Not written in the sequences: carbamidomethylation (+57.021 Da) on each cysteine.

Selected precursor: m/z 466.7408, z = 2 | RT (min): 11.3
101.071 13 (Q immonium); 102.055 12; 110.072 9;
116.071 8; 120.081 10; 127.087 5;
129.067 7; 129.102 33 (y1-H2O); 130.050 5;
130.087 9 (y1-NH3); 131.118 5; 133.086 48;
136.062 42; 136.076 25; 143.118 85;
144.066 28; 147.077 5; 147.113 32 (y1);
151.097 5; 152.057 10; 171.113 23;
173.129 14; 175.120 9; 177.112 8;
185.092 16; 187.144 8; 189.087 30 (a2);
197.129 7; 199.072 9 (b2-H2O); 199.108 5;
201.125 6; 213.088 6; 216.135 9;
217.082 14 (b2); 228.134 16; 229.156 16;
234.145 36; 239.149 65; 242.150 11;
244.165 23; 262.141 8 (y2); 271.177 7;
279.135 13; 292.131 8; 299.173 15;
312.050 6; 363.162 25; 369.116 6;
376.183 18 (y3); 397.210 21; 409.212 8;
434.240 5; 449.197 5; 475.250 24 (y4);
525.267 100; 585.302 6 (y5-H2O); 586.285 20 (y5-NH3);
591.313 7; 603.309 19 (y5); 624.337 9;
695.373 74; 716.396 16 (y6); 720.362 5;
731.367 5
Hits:
  DTLQVNDK | high
Molecular formula: C38H65N11O16
Bonds covered: 6 of 7
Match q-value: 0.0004
Observed mass: 931.467 Da
Order not shown by the fragments: D1-T2

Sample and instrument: The enzyme used for digestion was trypsin. Instrument and fragmentation method: Orbitrap Exploris 240, HCD.